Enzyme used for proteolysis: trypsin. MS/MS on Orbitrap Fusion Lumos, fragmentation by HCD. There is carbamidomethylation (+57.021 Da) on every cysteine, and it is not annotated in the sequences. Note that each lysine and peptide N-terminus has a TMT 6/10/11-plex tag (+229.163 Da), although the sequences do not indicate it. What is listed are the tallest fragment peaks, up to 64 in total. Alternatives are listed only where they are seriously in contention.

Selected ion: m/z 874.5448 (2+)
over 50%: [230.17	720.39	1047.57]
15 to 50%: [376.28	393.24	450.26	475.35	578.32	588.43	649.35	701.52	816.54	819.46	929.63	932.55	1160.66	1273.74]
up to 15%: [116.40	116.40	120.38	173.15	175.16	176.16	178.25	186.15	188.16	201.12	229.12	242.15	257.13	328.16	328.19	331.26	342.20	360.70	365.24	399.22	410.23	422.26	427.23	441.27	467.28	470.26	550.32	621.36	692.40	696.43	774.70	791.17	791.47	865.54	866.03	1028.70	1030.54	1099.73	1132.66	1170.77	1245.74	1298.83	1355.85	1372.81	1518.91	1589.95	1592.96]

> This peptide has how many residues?
12 amino acid residues.

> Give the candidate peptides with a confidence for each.
1. YGQAAVLDIIVK [99%]

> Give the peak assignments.
b8: 1047.57
cleaved tag: 230.17
b5: 720.39
b6: 819.46
y1: 376.28
b4: 649.35
b3: 578.32
y2: 475.35
b9: 1160.66
y4: 701.52
y6: 929.63
b10: 1273.74
y3: 588.43
b1: 393.24
b7: 932.55
b2: 450.26
y5: 816.54
a1: 365.24
a3: 550.32
y8: 1099.73
a5: 692.40
y7: 1028.70
y9: 1170.77
a4: 621.36
a6: 791.47
b11: 1372.81
y11: 1355.85
a9: 1132.66
int LDI: 342.20
int VLD: 328.19
b8-NH3: 1030.54
int GQAA: 328.16
p-NH3²⁺: 866.03
a2: 422.26
y10: 1298.83
a10: 1245.74
p-H2O²⁺: 865.54
int GQA: 257.13
int AAV: 242.15
int AVLD: 399.22
int VLDI: 441.27
int LD: 229.12
int LD-CO: 201.12